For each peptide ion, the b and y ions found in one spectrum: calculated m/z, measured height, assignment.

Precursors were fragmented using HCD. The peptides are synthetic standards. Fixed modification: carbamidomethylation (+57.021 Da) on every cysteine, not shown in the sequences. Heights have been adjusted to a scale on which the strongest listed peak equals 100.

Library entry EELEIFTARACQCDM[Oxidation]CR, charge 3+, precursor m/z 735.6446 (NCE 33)
175.119 = 27 (y1)
259.092 = 65 (b2)
335.150 = 5 (y2)
372.177 = 16 (b3)
482.185 = 21 (y3)
501.219 = 10 (b4)
672.257 = 11 (y10^2+)
722.781 = 52 (y11^2+)
796.315 = 100 (y12^2+)
852.857 = 47 (y13^2+)
917.379 = 40 (y14^2+)
973.921 = 16 (y15^2+)
1116.369 = 5 (y8)

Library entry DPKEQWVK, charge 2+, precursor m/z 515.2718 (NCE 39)
147.113 = 66 (y1)
213.087 = 5 (b2)
246.181 = 23 (y2)
341.182 = 4 (b3)
409.232 = 24 (y6^2+)
432.261 = 21 (y3)
457.758 = 100 (y7^2+)
470.225 = 4 (b4)
560.319 = 13 (y4)
598.283 = 8 (b5)
689.362 = 60 (y5)
784.362 = 5 (b6)
817.457 = 49 (y6)
914.509 = 2 (y7)

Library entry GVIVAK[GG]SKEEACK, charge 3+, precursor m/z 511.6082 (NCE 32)
147.113 = 8 (y1)
157.097 = 13 (b2)
270.181 = 12 (b3)
307.143 = 10 (y2)
378.181 = 7 (y3)
426.200 = 2 (y7^2+)
507.223 = 5 (y4)
547.269 = 23 (y8^2+)
582.788 = 100 (y9^2+)
632.322 = 88 (y10^2+)
636.266 = 8 (y5)
688.864 = 55 (y11^2+)
764.361 = 4 (y6)
851.393 = 26 (y7)
1093.531 = 6 (y8)
1164.568 = 10 (y9)

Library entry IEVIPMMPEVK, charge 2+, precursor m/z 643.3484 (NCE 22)
243.134 = 25 (b2)
342.202 = 50 (b3)
416.209 = 10 (y7^2+)
455.286 = 29 (b4)
472.277 = 3 (y4)
472.751 = 2 (y8^2+)
734.358 = 2 (y6)
814.420 = 1 (b7)
831.410 = 100 (y7)
944.494 = 13 (y8)
1043.563 = 18 (y9)
1172.605 = 1 (y10)

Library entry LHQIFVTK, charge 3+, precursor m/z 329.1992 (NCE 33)
147.113 = 45 (y1)
248.160 = 59 (y2)
251.150 = 76 (b2)
347.229 = 26 (y3)
379.209 = 100 (b3)
492.293 = 9 (b4)
494.297 = 5 (y4)

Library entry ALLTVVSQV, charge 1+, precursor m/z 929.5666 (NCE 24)
185.128 = 2 (b2)
246.145 = 5 (y2)
298.213 = 6 (b3)
333.177 = 9 (y3)
399.260 = 19 (b4)
432.245 = 19 (y4)
498.329 = 87 (b5)
531.314 = 13 (y5)
597.397 = 100 (b6)
632.361 = 12 (y6)
684.429 = 33 (b7)
745.445 = 7 (y7)
812.488 = 39 (b8)

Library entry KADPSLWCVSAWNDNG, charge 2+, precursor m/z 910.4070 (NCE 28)
190.082 = 23 (y2)
200.139 = 9 (b2)
305.109 = 16 (y3)
315.166 = 57 (b3)
412.219 = 4 (b4)
419.152 = 43 (y4)
479.726 = 5 (b8^2+)
499.251 = 13 (b5)
572.776 = 7 (b10^2+)
605.231 = 45 (y5)
608.295 = 7 (b11^2+)
612.335 = 76 (b6)
676.269 = 6 (y6)
701.335 = 12 (b12^2+)
758.356 = 8 (b13^2+)
763.301 = 23 (y7)
798.414 = 91 (b7)
815.870 = 11 (b14^2+)
862.369 = 7 (y8)
872.891 = 11 (b15^2+)
958.445 = 31 (b8)
1022.400 = 14 (y9)
1057.514 = 100 (b9)
1144.546 = 31 (b10)
1208.479 = 8 (y10)
1215.583 = 73 (b11)
1401.662 = 31 (b12)

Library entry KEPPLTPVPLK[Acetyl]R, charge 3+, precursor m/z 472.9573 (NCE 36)
175.119 = 10 (y1)
226.629 = 1 (b4^2+)
258.145 = 2 (b2)
278.184 = 15 (y4^2+)
333.695 = 1 (b6^2+)
345.224 = 4 (y2)
355.198 = 5 (b3)
452.250 = 8 (b4)
458.309 = 10 (y3)
555.361 = 100 (y4)
565.334 = 16 (b5)
654.430 = 4 (y5)
666.382 = 22 (b6)
751.482 = 23 (y6)